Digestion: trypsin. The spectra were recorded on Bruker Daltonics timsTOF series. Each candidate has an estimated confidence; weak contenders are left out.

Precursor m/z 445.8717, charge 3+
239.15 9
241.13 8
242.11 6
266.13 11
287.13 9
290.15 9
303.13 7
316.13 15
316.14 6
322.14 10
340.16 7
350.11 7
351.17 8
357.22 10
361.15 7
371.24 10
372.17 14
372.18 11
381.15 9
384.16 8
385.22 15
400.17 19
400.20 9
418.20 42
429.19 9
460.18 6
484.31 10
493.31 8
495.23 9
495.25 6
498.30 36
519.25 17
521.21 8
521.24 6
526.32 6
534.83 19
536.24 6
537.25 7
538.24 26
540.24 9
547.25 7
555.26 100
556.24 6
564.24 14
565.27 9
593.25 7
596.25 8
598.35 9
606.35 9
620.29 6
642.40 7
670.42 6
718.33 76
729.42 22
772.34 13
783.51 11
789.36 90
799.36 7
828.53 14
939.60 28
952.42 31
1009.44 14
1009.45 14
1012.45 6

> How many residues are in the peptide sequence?
The peptide has 12 residues.

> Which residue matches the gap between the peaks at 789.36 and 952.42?
The spacing comes out at 163.06. That corresponds to tyrosine (Y), residue mass 163.06.

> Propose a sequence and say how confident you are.
PAGTGYAYHQDR
Posterior probability: 99%

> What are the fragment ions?
- y4, 555.26
- y6, 789.36
- y5, 718.33
- y3, 418.20
- y7, 952.42
- y4-NH3, 538.24
- a6, 519.25
- internal AYH, 372.17
- y8, 1009.45
- y6-NH3, 772.34
- internal TGY, 322.14
- internal YHQ, 429.19
- y3-H2O, 400.20
- y2, 290.15
- internal AGTG, 287.13
- internal HQD, 381.15
- y4-H2O, 537.25
- b6, 547.25

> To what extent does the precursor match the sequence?
-5.3 ppm, based on a calculated m/z of 445.8741.

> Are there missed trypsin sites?
Zero.

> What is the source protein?
DNA-directed RNA polymerase subunit beta' (rpoC, P0A8T8, Escherichia coli), residues 1358 to 1369.

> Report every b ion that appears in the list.
b6.